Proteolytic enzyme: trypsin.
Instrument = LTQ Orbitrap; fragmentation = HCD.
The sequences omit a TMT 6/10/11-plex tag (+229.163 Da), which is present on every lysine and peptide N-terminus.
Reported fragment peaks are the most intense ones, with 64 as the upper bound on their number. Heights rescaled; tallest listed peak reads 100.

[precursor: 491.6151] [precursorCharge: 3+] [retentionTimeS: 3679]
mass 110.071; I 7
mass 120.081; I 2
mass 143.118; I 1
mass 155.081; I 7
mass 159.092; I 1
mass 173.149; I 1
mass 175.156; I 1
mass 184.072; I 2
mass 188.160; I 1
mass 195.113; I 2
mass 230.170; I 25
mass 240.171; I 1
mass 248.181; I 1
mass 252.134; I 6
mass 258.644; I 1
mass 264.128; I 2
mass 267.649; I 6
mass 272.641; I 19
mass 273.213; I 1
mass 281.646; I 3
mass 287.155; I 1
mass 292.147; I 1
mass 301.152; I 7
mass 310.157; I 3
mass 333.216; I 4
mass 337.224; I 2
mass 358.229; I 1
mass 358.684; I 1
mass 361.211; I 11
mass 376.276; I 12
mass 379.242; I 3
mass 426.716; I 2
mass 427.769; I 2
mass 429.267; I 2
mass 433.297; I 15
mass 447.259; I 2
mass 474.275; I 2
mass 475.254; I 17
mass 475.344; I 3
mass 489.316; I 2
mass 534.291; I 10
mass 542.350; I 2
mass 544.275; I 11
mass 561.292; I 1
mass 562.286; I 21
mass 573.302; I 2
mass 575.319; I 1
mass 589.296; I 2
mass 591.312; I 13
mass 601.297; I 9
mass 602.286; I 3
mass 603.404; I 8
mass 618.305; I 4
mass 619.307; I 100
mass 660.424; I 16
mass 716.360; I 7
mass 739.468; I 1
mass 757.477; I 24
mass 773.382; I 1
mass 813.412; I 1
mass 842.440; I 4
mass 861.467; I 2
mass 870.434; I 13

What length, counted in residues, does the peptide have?
Length: 11 residues.

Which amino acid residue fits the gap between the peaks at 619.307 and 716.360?
The gap amounts to 97.053; the matching residue is proline (P) at residue mass 97.053.

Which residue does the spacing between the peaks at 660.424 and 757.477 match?
Between the peaks lies a gap of 97.053, matching proline (P), for which the residue mass is 97.053.

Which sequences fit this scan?
  MNSGPPGLGGK (confidence 99%)

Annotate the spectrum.
ion	m/z
internal GP	155.081
internal PP	195.113
tag ion	230.170
internal GPP	252.134
a1	333.216
b1	361.211
y1	376.276
y6++	379.242
y7++	427.769
y2	433.297
a2	447.259
b2	475.254
a3	534.291
b3-H2O	544.275
b3	562.286
a4	591.312
b4-H2O	601.297
b4-NH3	602.286
y4	603.404
b4	619.307
y5	660.424
b5	716.360
y6	757.477
b6	813.412
a7	842.440
b7	870.434

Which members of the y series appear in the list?
y1, y2, y4, y5, y6 and y7.

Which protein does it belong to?
Ribosome biogenesis regulatory protein homolog (RRS1, Q15050), residues 342 to 352.

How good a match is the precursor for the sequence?
By calculation the m/z is 491.6147, which means an error of +0.8 ppm.

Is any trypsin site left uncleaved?
Missed sites: 0.